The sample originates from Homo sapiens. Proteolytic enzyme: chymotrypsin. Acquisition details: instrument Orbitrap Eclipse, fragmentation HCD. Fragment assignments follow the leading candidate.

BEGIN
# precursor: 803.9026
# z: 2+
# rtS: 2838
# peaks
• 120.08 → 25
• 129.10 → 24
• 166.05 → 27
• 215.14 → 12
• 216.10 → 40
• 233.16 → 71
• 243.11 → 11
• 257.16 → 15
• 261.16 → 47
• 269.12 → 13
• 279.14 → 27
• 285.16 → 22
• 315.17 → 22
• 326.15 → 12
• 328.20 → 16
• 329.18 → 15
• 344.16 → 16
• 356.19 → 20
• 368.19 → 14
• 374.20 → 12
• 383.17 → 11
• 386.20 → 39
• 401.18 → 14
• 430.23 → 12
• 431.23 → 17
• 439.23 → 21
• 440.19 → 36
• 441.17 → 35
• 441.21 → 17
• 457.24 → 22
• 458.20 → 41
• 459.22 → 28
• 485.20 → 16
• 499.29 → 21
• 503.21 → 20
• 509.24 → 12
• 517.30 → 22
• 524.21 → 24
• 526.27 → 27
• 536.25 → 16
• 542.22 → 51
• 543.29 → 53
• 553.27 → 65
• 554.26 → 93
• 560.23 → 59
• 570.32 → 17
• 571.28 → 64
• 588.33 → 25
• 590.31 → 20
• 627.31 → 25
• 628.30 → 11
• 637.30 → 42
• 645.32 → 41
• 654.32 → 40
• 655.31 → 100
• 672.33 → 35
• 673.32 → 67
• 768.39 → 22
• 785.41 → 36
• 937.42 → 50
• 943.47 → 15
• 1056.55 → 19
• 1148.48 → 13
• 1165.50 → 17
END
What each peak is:
- b2+ +TL, 215.14
- b3+ +N, 329.18
- b4+ +G, 386.20
- b5+ +A, 457.24
- b7+ +SQ, 672.33
- b8+ +I, 785.41
- b4-H2O+, 368.19
- b5-H2O+, 439.23
- b6-H2O+, 526.27
- b7-H2O+, 654.32
- b7-NH3+, 655.31
- b8-NH3+, 768.39
- internal-GAS, 216.10
- internal-NGA, 243.11
- internal-LNG, 285.16
- internal-GASQ, 344.16
- internal-LNGA, 356.19
- internal-SQIT, 430.23
- Imm-F, 120.08
Candidates, best first:
- TLNGASQITEFPDLT [fairly confident, 90%]
PTMs: none; Chemical formula: C70H111N17O26; Theoretical neutral mass: 1605.7886 Da; Precursor mass error: +1.3 ppm; Intensity explained: 28%; Measured neutral mass: 1605.791 Da; Stretches of unproven order: T1-L2, S6-Q7, T9-T15